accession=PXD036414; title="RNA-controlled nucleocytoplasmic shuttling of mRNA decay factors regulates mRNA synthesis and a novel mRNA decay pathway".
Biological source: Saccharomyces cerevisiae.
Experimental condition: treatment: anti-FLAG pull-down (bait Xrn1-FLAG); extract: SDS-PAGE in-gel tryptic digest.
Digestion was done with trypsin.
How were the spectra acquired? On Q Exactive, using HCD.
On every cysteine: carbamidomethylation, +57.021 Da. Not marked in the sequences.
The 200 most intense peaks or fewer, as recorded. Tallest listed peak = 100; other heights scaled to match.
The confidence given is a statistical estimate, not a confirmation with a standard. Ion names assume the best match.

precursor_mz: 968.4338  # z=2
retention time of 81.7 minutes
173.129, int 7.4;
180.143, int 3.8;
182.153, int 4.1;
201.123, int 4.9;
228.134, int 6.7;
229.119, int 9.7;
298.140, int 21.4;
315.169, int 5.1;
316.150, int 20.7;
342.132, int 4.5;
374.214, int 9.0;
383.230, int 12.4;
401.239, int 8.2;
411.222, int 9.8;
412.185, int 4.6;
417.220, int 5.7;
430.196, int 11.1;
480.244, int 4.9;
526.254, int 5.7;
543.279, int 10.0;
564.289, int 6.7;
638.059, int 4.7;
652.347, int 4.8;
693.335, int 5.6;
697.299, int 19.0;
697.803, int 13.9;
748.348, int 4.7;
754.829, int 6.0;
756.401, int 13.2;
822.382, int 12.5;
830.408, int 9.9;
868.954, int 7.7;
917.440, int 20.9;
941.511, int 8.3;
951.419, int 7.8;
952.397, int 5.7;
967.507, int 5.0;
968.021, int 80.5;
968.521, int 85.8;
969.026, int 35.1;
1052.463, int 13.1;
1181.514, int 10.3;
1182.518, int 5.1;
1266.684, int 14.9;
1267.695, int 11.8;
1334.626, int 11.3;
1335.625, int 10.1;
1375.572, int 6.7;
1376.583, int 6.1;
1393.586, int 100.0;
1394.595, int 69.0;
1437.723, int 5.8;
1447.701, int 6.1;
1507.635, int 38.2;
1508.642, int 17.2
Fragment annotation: 201.123: a2 | 228.134: int(IN) | 229.119: b2 | 298.140: b3-H2O | 315.169: int(SIN) | 316.150: b3 | 342.132: int(PDE) | 411.222: b4-H2O | 417.220: y3 | 430.196: int(DSIN) | 526.254: b5-NH3 | 543.279: b5 | 564.289: y4 | 693.335: y5 | 697.299: y11²⁺ | 697.803: y11²⁺ M+1 | 822.382: y6 | 951.419: y7 | 1052.463: y8 | 1181.514: y9 | 1182.518: y9 M+1 | 1375.572: y11-H2O | 1376.583: y11-H2O M+1 | 1393.586: y11 | 1394.595: y11 M+1 | 1507.635: y12 | 1508.642: y12 M+1
Best candidate: LDSINPDETEEEFQNR
P(correct): 99%
Calculated monoisotopic mass: 1934.8494 Da
Error: +1.9 ppm
Bond coverage: 11 of 15
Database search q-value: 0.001
Taxon: Saccharomyces cerevisiae
Stretches of unproven order: L1-D2, P6-D7, Q14-R16